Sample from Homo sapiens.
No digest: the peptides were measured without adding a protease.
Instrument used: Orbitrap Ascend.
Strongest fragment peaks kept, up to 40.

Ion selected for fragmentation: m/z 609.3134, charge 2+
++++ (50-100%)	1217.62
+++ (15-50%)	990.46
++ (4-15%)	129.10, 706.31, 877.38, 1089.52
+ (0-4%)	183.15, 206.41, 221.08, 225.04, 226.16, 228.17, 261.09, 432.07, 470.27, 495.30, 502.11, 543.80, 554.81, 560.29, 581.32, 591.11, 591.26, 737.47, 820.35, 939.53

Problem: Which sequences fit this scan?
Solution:
* KVLGNPKSDEM - secure

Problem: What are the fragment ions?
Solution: 228.17 -> b2, 261.09 -> y2-18, 470.27 -> b9^2+, 495.30 -> b5-17, 706.31 -> y6, 737.47 -> b7, 820.35 -> y7, 877.38 -> y8, 939.53 -> b9, 990.46 -> y9, 1089.52 -> y10, 1217.62 -> prec

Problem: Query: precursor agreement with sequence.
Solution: +0.1 ppm, based on a calculated m/z of 609.3134.

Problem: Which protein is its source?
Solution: Myosin light polypeptide 6 (MYL6, P60660), residues 50 to 60.

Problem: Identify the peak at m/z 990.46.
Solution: m/z 990.46 corresponds to y9, i.e. the last 9 residues (LGNPKSDEM), charge 1+.